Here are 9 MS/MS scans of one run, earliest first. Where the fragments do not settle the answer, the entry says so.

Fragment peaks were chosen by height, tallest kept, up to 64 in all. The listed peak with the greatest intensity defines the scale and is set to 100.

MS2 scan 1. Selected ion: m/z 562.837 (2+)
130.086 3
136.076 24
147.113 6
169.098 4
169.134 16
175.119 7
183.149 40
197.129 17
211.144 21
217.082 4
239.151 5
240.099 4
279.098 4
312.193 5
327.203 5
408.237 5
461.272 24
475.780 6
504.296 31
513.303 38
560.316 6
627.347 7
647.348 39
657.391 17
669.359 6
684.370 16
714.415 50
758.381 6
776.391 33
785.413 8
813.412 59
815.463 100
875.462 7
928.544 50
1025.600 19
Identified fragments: y(1)-NH3 130.09; y(1) 147.11; a(2) 169.13; internal PL-CO 183.15; b(2) 197.13; internal PL 211.14; internal PLT 312.19; y(7)^2 408.24; y(3) 461.27; y(9)-H2O^2 504.30; y(9)^2 513.30; y(5) 657.39; y(6) 714.42; y(7) 815.46; y(8) 928.54; y(9) 1025.60
Rank 1: VPLTGPVKE[+57.0215]K
Conf.: 0.40
Competing matches: VPLTGPVK[+57.0215]EK (0.35)
The peaks do not settle the modification site.

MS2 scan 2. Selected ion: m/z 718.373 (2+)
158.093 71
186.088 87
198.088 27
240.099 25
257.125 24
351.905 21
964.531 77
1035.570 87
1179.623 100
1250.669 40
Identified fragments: a(2) 158.09; b(2) 186.09; b(3)-NH3 240.10; b(3) 257.13; y(9) 964.53; y(10) 1035.57; y(12) 1179.62; y(13) 1250.67
Rank 1: NAAGSASSSTSLK[+27.9949]VK
Conf.: 0.30
Competing matches: NAAGSASSSTSLKVK[+27.9949] (0.05)
The peaks do not settle the modification site.

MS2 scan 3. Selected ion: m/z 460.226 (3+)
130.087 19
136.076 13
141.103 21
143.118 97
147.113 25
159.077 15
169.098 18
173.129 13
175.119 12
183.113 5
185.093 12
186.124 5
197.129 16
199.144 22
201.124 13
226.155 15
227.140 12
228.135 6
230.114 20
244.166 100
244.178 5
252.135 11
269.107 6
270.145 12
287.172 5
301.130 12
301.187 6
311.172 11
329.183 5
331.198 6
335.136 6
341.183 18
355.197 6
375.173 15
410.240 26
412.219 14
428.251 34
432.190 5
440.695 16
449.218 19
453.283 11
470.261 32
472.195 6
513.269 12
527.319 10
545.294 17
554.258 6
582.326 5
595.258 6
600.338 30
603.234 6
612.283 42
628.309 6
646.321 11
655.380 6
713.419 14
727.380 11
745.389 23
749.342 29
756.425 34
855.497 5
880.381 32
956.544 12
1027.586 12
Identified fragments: y(1)-NH3 130.09; immonium Y 136.08; a(1) 143.12; y(1) 147.11; internal TG 159.08; internal GAV 228.14; internal TGA 230.11; a(2) 244.17; internal MH 269.11; internal HY 301.13; a(3) 301.19; b(3)-H2O 311.17; b(3) 329.18; internal YGN 335.14; y(6)^2 375.17; y(4)-NH3 432.19; y(7)^2 440.70; y(4) 449.22; internal HYGN 472.20; y(10)^2 554.26; y(5)-NH3 595.26; y(5) 612.28; y(6) 749.34; y(7) 880.38
Rank 1: [+57.0215]-LTGAVMHYGNMK
Conf.: 0.70
Competing matches: -

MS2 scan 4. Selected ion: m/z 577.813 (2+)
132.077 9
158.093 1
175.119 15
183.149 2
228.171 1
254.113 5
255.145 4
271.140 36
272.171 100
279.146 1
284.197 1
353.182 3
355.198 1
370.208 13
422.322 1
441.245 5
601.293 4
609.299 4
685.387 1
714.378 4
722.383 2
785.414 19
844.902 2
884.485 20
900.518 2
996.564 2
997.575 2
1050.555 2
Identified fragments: y(1)-NH3 158.09; y(1) 175.12; b(2)-NH3 254.11; y(2)-NH3 255.15; b(2) 271.14; y(2) 272.17; internal VAI 284.20; b(3)-NH3 353.18; b(3) 370.21; b(4) 441.25; y(5) 601.29; y(6) 714.38; y(7) 785.41; y(8) 884.49
Rank 1: NK[+27.9949]VAIVDDPR
Conf.: 0.50
Competing matches: [+27.9949]-NKVAIVDDPR (0.35)
The peaks do not settle the modification site.

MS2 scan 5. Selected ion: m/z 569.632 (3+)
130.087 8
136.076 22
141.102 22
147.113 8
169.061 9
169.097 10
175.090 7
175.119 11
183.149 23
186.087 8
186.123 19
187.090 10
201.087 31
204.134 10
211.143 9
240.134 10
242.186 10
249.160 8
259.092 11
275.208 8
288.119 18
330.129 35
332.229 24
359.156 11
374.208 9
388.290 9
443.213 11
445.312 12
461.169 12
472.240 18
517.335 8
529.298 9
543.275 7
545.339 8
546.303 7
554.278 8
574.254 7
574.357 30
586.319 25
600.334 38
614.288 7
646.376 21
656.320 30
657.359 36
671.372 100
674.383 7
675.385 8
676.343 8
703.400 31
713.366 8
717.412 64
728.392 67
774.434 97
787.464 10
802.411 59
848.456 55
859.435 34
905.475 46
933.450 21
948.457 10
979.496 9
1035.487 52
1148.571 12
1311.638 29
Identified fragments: y(1)-NH3 130.09; y(1) 147.11; b(1) 186.12; b(2)-NH3 240.13; y(2) 275.21; internal TDA 288.12; internal AEE 330.13; internal TDAA 359.16; y(3) 388.29; internal AEEL 443.21; internal MAEE 461.17; y(4) 517.34; b(5) 586.32; y(5) 646.38; b(6) 657.36; y(6) 717.41; b(7) 728.39; y(7) 848.46; b(8) 859.44; y(8) 979.50
Rank 1: [+57.0215]-KAITDAAMMAEELKK
Conf.: 0.45
Competing matches: K[+57.0215]AITDAAMMAEELKK (0.25)
The peaks do not settle the modification site.

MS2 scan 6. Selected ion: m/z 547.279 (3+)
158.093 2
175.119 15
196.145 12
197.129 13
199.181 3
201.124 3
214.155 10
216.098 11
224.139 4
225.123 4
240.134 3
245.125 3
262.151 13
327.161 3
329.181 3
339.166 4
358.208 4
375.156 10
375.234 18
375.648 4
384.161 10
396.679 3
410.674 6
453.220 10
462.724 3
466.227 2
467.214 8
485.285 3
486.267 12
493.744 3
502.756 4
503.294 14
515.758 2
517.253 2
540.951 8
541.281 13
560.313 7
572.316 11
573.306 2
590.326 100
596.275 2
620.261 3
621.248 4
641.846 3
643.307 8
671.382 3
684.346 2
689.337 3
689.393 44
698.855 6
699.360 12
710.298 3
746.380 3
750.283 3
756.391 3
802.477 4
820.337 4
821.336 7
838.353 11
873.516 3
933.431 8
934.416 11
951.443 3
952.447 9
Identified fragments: y(1)-NH3 158.09; y(1) 175.12; internal LS 201.12; a(2) 214.16; internal SQ 216.10; b(2)-H2O 224.14; b(2)-NH3 225.12; y(2)-NH3 245.13; y(2) 262.15; internal KEA 329.18; y(3)-NH3 358.21; b(6)-H2O^2 375.16; y(3) 375.23; b(6)-NH3^2 375.65; b(6)^2 384.16; b(7)-H2O^2 410.67; b(8)-H2O^2 467.21; y(4)-H2O 485.29; y(4)-NH3 486.27; y(4) 503.29; p-H2O^3 541.28; y(5)-H2O 572.32; y(5) 590.33; b(5)-H2O 620.26; b(5)-NH3 621.25; y(6)-H2O 671.38; y(6) 689.39; b(6)-NH3 750.28; y(13)^2 756.39; y(7) 802.48; b(7)-H2O 820.34; b(7) 838.35; y(8) 873.52; b(8)-H2O 933.43; b(8)-NH3 934.42; b(8) 951.44
Rank 1: QLDEKEALVSQLSR plus an aluminium ion in place of three protons (+23.958 Da), site not determined
Conf.: 0.90
Competing matches: -

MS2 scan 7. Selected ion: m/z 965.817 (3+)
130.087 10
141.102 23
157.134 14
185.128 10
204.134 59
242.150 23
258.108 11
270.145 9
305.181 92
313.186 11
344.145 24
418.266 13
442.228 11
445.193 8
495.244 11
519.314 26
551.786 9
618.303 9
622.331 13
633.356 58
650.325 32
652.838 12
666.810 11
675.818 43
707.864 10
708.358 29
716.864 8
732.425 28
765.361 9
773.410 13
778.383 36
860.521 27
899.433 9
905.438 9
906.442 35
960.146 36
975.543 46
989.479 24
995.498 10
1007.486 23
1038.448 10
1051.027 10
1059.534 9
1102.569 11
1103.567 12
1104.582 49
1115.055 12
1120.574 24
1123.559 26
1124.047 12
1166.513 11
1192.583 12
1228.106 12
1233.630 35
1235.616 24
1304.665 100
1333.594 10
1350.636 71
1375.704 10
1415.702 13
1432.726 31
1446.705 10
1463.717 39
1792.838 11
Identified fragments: -
Rank 1: unknown

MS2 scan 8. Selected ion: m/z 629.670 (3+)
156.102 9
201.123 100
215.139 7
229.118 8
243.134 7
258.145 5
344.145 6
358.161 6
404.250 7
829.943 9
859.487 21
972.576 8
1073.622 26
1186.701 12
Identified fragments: a(2) 201.12; internal LT 215.14; b(2) 229.12; internal LE 243.13; y(2)-H2O 258.15; b(3) 344.15; internal DLE 358.16; y(3) 404.25; y(14)^2 829.94; y(7) 859.49; y(8) 972.58; y(9) 1073.62; y(10) 1186.70
Rank 1: DIDDLELTLAK[+27.9949]VEKEK
Conf.: 0.35
Competing matches: -

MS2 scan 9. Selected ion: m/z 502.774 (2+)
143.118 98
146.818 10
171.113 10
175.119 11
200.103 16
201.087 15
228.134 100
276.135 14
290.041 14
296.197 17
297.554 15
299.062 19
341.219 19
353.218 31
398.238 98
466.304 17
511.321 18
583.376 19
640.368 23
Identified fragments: a(1) 143.12; b(1) 171.11; y(2)-H2O 200.10; y(2)-NH3 201.09; b(2) 228.13; internal FQ 276.14; b(3) 341.22; b(4) 398.24; b(5) 511.32; b(6) 640.37
Rank 1: [+57.0215]-LGLGLEFQA
Conf.: 0.90
Competing matches: -
Residues the ladder does not order: F7-A9

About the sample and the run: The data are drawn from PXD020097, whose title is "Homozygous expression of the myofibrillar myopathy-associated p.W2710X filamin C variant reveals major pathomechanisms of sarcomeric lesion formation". Source species: Mus musculus. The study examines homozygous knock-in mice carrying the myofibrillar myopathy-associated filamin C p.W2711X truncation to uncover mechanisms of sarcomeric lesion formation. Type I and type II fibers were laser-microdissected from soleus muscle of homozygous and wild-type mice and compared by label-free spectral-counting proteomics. Recorded for this sample: material: soleus muscle fiber sarcoplasm, laser-microdissected; extract: tryptic digest. The digesting enzyme was trypsin. The data come from Q Exactive.